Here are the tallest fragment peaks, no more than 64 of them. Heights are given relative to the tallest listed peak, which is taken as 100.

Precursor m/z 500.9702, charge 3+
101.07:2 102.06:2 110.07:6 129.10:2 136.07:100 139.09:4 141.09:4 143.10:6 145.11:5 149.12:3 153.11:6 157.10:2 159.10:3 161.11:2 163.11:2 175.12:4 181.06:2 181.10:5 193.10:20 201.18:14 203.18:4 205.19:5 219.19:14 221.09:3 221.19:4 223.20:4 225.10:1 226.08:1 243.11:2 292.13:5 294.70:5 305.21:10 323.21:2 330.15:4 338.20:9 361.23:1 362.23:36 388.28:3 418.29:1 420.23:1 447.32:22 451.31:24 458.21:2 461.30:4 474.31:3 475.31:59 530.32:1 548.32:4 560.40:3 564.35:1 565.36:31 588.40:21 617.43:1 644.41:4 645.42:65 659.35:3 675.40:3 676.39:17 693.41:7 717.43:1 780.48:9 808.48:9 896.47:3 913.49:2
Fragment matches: 451.31 is y1, 565.36 is y2, 693.41 is y3, 913.49 is y5, 362.23 is b1, 475.31 is b2, 588.40 is b3, 645.42 is b4, 808.48 is b5, 548.32 is y2-17, 675.40 is y3-18, 676.39 is y3-17, 420.23 is y4-17(2+), 896.47 is y5-17, 447.32 is a2, 560.40 is a3, 780.48 is a5, 193.10 is internal GY-28, 221.09 is internal GY, 243.11 is internal QN, 292.13 is internal YQ, 101.07 is Imm-Q, 136.07 is Imm-Y, 305.21 is cleaved tag
Shortlist:
* [iTRAQ8plex]-GILGYQNK[iTRAQ8plex], 0.99
Modifications: an iTRAQ 8-plex tag on the N-terminus and an iTRAQ 8-plex tag on K8
Molecular formula: C54[13C]14H113N17[15N]2O18
Calculated monoisotopic mass: 1499.8921 Da
Matched intensity: 76%
Bond coverage: 7 of 7
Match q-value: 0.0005
Precursor neutral mass: 1499.889 Da

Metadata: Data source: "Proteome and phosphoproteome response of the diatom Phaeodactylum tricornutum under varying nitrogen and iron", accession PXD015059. The sample analysed here came from Phaeodactylum tricornutum. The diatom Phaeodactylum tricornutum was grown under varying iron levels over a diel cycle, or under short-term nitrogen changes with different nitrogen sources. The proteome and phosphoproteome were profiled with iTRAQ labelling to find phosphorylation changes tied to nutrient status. Conditions of this sample: material: cells. Proteolysis was carried out with trypsin. Source instrument: LTQ Orbitrap Velos.